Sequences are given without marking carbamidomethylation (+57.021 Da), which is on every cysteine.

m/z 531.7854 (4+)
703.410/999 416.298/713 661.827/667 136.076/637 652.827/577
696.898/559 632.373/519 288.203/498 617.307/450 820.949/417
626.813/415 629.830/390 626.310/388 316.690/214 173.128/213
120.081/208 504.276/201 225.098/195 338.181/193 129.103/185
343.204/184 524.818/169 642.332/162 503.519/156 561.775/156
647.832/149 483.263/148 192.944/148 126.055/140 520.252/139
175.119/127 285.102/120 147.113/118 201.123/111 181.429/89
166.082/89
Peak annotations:
147.11 y1 +K
416.30 y3 +LR
632.37 y5 +TD
316.69 y5++
703.41 y6 +A
201.12 b2 +IS
338.18 b3 +H
626.31 b11++
661.83 b12++ +A
129.10 y1-H2O
343.20 y6-H2O++
617.31 b11-H2O++
652.83 b12-H2O++
173.13 a2
225.10 internal SH
285.10 internal HM[Oxidation]
626.81 b11++ iso1
Call: ISHM[Oxidation]PSRPELSAVATDLRK 0.90
PTMs: oxidation on M4
Calculated monoisotopic mass: 2123.1157 Da
Precursor error: -1.5 ppm
Explained intensity: 58%
Cleavages seen: 8 of 18
Protein match: Rho-related GTP-binding protein RhoE (RND3, P61587)
Neutral mass: 2123.112 Da

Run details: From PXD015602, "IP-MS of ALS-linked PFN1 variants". Taxonomy: Homo sapiens. The protease here was trypsin. The instrument in this experiment was Q Exactive; ions were fragmented by HCD.